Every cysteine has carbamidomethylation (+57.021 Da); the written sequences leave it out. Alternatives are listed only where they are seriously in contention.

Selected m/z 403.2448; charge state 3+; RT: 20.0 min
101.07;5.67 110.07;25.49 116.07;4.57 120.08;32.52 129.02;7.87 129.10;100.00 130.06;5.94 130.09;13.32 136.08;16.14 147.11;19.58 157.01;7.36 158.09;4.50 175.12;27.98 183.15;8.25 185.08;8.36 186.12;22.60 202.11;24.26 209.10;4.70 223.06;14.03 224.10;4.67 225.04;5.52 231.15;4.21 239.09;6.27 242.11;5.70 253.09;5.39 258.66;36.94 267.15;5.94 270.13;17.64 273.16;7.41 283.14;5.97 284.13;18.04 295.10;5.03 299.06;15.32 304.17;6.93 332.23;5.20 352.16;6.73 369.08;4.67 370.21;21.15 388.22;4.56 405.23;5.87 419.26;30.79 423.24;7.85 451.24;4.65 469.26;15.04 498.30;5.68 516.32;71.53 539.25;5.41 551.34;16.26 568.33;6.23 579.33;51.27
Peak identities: 120.08 = imm. F; 129.10 = y1-H2O; 130.09 = y1-NH3; 147.11 = y1; 224.10 = PSG-H2O internal; 242.11 = PSG internal; 258.66 = y5++; 273.16 = SGK internal; 304.17 = FGV internal; 332.23 = y3; 352.16 = FFG internal; 370.21 = PSGK internal; 405.23 = b3-H2O; 419.26 = y4; 423.24 = b3; 451.24 = FFGV internal; 498.30 = y5-H2O; 516.32 = y5; 551.34 = a5; 579.33 = b5
Hits: {"KFFGVIPSGKK": 0.99}
PTMs: none
Calculated mass: 1206.7125 Da
Precursor mass error: +0.1 ppm
Share of listed intensity explained: 59%
Protein: Replication factor C subunit 1 (RFC1, P35251)
Location: 5-15
Observed mass: 1206.713 Da
Order not fixed by the main ion series: K1-F3, G4-V5, G9-K10

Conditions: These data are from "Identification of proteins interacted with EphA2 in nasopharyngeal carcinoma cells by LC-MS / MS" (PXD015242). Sample: Homo sapiens. Conditions of this sample: strain: 5-8F nasopharyngeal carcinoma cell line; material: cell lysate; health: nasopharyngeal carcinoma; extract: anti-EphA2 co-immunoprecipitate, SDS-PAGE in-gel tryptic digest. The digestion used trypsin. Recorded with HCD fragmentation (instrument: Q Exactive).